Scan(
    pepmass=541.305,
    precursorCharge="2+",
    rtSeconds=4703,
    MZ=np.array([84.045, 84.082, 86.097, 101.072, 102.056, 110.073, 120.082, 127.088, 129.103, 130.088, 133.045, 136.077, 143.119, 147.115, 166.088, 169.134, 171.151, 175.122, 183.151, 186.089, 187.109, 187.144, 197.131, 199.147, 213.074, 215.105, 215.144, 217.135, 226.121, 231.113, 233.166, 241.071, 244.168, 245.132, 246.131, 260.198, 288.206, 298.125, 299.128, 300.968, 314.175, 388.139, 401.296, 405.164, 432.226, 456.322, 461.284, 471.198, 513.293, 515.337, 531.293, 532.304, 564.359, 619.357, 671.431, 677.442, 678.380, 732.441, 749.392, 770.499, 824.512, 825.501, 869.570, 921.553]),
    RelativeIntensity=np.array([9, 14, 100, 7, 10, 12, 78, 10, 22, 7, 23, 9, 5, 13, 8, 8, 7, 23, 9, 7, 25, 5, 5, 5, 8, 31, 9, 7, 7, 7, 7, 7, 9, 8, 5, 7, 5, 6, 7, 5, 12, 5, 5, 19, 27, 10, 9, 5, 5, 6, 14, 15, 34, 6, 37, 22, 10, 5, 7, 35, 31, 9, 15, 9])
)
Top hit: C(cam)PFIYIIR
Match probability: 99%
Modified residues: carbamidomethylation on C1
Formula: C52H80N12O11S
Calculated mass: 1080.5790 Da
Source protein: Nuclear pore complex protein Nup85 (NUP85, Q9BW27)
Species: Homo sapiens
Neutral mass: 1080.595 Da
Termini: one end was not made by the enzyme
Stretches of unproven order: none
Explained peaks: 86.097 = immonium L/I; 120.082 = immonium F; 133.045 = a1; 136.077 = immonium Y; 175.122 = y1; 288.206 = y2; 401.296 = y3; 405.164 = b3; 461.284 = y7++; 532.304 = precursor-H2O++; 564.359 = y4; 677.442 = y5; 824.512 = y6; 921.553 = y7

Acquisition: The analysed material came from Homo sapiens. Sample details: strain: HK-2; material: cells. The peptides come from proteins digested with trypsin. These are HCD spectra acquired on Q Exactive.